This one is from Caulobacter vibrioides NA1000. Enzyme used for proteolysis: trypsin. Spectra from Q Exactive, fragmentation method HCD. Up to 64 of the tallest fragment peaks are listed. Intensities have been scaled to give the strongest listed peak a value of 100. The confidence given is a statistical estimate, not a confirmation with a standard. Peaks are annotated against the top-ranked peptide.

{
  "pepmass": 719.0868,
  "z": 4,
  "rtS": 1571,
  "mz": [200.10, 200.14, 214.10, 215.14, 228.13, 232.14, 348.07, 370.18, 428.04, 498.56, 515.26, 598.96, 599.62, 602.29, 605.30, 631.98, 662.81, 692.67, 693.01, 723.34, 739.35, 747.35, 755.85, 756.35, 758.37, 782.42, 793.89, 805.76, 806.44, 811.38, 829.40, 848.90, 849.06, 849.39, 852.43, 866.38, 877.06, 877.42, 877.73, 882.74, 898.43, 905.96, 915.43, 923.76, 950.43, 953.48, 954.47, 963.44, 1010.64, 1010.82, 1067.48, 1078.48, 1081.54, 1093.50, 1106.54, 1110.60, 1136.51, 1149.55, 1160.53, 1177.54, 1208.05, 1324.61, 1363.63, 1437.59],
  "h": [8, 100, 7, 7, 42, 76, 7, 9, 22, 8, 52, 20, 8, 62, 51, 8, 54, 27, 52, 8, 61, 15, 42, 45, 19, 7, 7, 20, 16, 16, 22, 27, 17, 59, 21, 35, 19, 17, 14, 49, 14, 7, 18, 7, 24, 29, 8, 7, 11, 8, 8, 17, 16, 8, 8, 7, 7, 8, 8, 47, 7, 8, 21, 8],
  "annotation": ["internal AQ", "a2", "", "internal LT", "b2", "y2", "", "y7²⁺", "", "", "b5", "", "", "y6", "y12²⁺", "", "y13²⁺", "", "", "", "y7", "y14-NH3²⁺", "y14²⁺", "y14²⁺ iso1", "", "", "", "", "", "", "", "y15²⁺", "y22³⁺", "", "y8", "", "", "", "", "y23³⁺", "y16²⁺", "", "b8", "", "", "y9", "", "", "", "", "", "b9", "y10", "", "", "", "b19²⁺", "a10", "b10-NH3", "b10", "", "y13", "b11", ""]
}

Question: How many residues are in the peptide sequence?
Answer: 25 residues long.

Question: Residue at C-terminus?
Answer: It is arginine (R).

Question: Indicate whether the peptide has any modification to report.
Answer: No, none to report.

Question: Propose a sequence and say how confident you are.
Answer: NLTDADREYVWWDGAQTLHSPADGR - 0.99

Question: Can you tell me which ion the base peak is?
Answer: That's a2 at m/z 200.14, in other words the first 2 residues (NL), charge 1+, minus CO.

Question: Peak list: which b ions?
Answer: b2, b5, b8, b9, b10, b11 and b19.